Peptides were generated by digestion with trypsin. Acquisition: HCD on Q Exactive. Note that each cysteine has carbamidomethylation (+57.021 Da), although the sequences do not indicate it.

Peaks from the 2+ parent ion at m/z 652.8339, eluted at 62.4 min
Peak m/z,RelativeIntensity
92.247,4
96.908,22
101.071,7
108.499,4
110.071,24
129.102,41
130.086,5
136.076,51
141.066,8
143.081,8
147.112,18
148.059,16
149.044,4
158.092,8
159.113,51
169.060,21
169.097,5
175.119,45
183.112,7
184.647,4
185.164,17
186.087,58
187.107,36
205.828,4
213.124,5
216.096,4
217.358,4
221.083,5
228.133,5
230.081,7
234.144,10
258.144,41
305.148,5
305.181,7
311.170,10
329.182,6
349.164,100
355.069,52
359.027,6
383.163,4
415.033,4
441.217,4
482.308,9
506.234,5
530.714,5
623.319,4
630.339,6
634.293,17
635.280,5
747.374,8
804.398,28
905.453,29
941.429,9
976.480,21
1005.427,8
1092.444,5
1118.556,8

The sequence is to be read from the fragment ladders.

For the precursor at m/z 652.8339 in charge state 2+, the neutral mass is 1303.653 Da.

Reading the y ions from the C-terminus, with water plus a proton (19.018) as the start:
y1 147.112: +128.094 = K
y? 506.234: +359.122 = an unresolved gap
y? 634.293: +128.059 = Q
y? 747.374: +113.081 = L/I
y? 804.398: +57.024 = G
y? 905.453: +101.055 = T
y? 976.480: +71.027 = A
y? 1118.556: +142.076 = maybe A + A
From the last y ion to the intact peptide (MH+): 186.10 = a gap that may be S + V (this step gives no order)

b ions in order from the N-terminus, measured from a proton (1.007):
b2 187.107: +186.100 = a gap that may be S + V (this step gives no order)
b3 258.144: +71.037 = A
b4 329.182: +71.038 = A

That gives <186.100>AAATGLQ<359.122>K; these steps do not settle the rest. Any L could be I.

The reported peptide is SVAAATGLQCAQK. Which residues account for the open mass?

SV accounts for the 186.100 gap (calc. 186.100).
C(+57.02)AQ accounts for the 359.122 gap (calc. 359.126).
The peptide's calculated mass is 1303.655 Da.

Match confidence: 99%
Annotation:
- a2, 159.113
- b3, 258.144
- y1-H2O, 129.102
- b2, 187.107
- y8, 905.453
- y7, 804.398
- y9, 976.480
- y1, 147.112
- y5, 634.293
- b4-H2O, 311.170
- b10-H2O, 941.429
- y11, 1118.556
- y6, 747.374
- imm. Q, 101.071
- b4, 329.182
- y4, 506.234
- b2-H2O, 169.097
- y1-NH3, 130.086